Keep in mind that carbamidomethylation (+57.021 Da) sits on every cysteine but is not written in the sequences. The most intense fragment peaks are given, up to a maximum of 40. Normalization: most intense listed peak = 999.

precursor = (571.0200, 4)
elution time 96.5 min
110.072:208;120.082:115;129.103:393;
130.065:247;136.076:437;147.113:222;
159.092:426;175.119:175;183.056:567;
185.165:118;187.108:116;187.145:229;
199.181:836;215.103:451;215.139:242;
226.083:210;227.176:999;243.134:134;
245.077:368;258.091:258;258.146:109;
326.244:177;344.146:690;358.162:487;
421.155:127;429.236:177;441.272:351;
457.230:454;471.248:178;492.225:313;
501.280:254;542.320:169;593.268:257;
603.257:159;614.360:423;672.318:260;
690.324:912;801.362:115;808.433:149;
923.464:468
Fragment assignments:
y1	147.113
y4	492.225
y5	593.268
y6	690.324
b4	501.280
b5	614.360
y1-H2O	129.103
y2-NH3	258.146
y6-H2O	672.318
y7-NH3	801.362
int. PCY	421.155
imm(Y)	136.076
imm(W)	159.092
Peptide call: KRSEIPCYWENQPTGCQK - 0.90
Modified residues: only the fixed ones | Calculated monoisotopic mass: 2280.0416 Da | Share of listed intensity explained: 33% | Precursor neutral mass: 2280.051 Da

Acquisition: Taxonomy: Homo sapiens. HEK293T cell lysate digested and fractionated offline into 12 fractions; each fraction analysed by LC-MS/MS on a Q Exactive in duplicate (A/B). Sample conditions: strain: HEK293T; material: cells; method: Q Exactive, data-dependent MS/MS. The protease here was trypsin. The technique used to fragment the peptides was HCD.